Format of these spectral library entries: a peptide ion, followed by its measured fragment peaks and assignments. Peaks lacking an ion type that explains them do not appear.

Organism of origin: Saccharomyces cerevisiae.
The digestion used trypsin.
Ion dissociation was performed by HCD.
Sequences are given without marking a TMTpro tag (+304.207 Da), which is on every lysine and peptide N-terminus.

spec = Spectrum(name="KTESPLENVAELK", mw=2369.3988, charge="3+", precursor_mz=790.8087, masses=np.array([305.214, 369.262, 419.786, 451.320, 454.229, 484.307, 527.823, 564.404, 576.348, 632.891, 675.434, 693.446, 697.413, 737.517, 745.428, 754.434, 764.483, 784.805, 785.131, 803.968, 839.486, 863.551, 904.008, 960.554, 967.605, 977.593, 1026.640, 1036.628, 1054.638, 1236.781, 1264.775, 1316.772, 1393.816, 1403.802, 1507.859, 1606.927, 1633.890, 1677.960, 1807.002]), heights=np.array([11, 4, 3, 50, 4, 18, 25, 35, 3, 19, 4, 29, 39, 7, 5, 100, 65, 4, 11, 47, 21, 12, 18, 4, 11, 14, 4, 3, 16, 3, 5, 12, 5, 5, 5, 5, 4, 4, 3]), ann=["cleaved tag", "b1^2", "b2^2", "y1", "int(PLEN)", "b3^2", "b4^2", "y2", "b5^2", "b6^2", "y3-H2O", "y3", "b7^2", "b1", "b8-H2O^2", "b8^2", "y4", "precursor-H2O^3", "precursor-NH3^3", "b9^2", "b10^2", "y5", "b11^2", "b12^2", "b3", "y6", "a4", "b4-H2O", "b4", "a6", "b6", "y9", "b7", "y10", "b8", "b9", "y12", "b10", "b11"])
P(correct): 99%

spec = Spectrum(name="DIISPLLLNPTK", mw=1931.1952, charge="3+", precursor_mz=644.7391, masses=np.array([171.112, 183.149, 199.107, 199.180, 211.144, 227.175, 228.134, 298.175, 305.214, 324.228, 325.213, 411.259, 420.241, 451.320, 505.331, 533.326, 534.358, 552.368, 618.413, 631.409, 646.409, 649.420, 715.430, 733.441, 746.433, 763.463, 876.548, 915.582, 943.577, 944.580, 1028.663, 1056.661, 1057.664]), heights=np.array([4, 18, 4, 5, 18, 4, 5, 6, 8, 7, 23, 5, 20, 51, 3, 34, 6, 31, 4, 8, 49, 100, 81, 85, 4, 28, 6, 12, 67, 77, 4, 17, 23]), ann=["int(PT-CO)", "int(PL-CO)", "int(PT)", "int(II-CO)", "int(PL)", "int(II)", "int(LN)", "int(ISP)", "cleaved tag", "int(PLL)", "y3^2", "int(IISP)", "b1", "y1", "a2", "b2", "y2-H2O", "y2", "a3", "y3-H2O", "b3", "y3", "b4-H2O", "b4", "y4-NH3", "y4", "y5", "a6", "b6", "b6 iso1", "a7", "b7", "b7 iso1"])
P(correct): 99%

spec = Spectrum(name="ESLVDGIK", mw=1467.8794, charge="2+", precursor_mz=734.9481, masses=np.array([305.215, 406.263, 434.258, 451.321, 521.290, 606.380, 621.427, 634.376, 725.940, 835.523, 848.471, 905.493, 948.605, 990.584, 1018.577, 1035.639]), heights=np.array([25, 10, 30, 76, 30, 20, 75, 44, 12, 20, 100, 41, 11, 15, 48, 19]), ann=["cleaved tag", "a1", "b1", "y1", "b2", "a3", "y3", "b3", "precursor-H2O^2", "y5", "b5", "b6", "y6", "a7", "b7", "y7"])
P(correct): 99%